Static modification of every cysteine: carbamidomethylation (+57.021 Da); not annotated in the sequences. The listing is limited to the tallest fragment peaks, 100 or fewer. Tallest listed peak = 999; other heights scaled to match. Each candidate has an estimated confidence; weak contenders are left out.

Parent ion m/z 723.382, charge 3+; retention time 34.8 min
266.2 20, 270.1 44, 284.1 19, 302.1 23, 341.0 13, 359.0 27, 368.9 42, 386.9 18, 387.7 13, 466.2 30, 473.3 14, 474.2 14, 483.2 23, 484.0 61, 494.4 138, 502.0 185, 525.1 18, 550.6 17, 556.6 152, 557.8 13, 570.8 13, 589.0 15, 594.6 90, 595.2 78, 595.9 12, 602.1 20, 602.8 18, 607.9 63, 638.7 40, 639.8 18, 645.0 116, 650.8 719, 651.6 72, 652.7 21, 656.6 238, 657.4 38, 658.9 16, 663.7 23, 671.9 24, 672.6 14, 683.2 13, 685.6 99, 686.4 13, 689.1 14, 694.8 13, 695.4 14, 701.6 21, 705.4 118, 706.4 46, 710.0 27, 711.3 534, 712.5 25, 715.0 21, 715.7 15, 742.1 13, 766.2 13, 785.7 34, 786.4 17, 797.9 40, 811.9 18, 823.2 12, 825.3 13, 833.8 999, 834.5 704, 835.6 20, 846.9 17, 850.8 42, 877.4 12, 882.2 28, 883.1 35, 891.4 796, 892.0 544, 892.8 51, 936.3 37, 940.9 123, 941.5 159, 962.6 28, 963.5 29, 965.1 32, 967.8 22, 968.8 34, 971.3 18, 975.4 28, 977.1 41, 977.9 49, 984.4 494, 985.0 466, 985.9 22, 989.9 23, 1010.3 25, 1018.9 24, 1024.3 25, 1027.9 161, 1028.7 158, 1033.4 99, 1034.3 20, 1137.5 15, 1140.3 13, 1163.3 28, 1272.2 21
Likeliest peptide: LSSVDPNLQNIPIRMEEGR
Reliability: 99%
PTMs: none | Intensity explained: 38% | Precursor neutral mass: 2167.124 Da | Order not shown by the fragments: N7-L8, N10-I11, P12-R19
Peak annotations:
ion	m/z
y14^2	833.8
y15^2	891.4
y17^2	984.4
y17^3	656.6
b5	502.0
y18^2	1027.9
y14^3	556.6
y8^2	494.4
y16^2	940.9
y10^2	607.9
b3-H2O	270.1
y13^2	785.7
y11^2	671.9

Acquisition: The sample was prepared from Trichococcus patagoniensis. Sample conditions: strain: DSM 18806T; material: cells; treatment: growth at 30 °C; extract: French press lysate, in-gel tryptic digest; fraction: gel slice a. The enzyme used for digestion was trypsin. For these measurements the instrument was LTQ Orbitrap and fragmentation was done by CID. Fragments were measured at unit resolution, so match them within 0.5 m/z.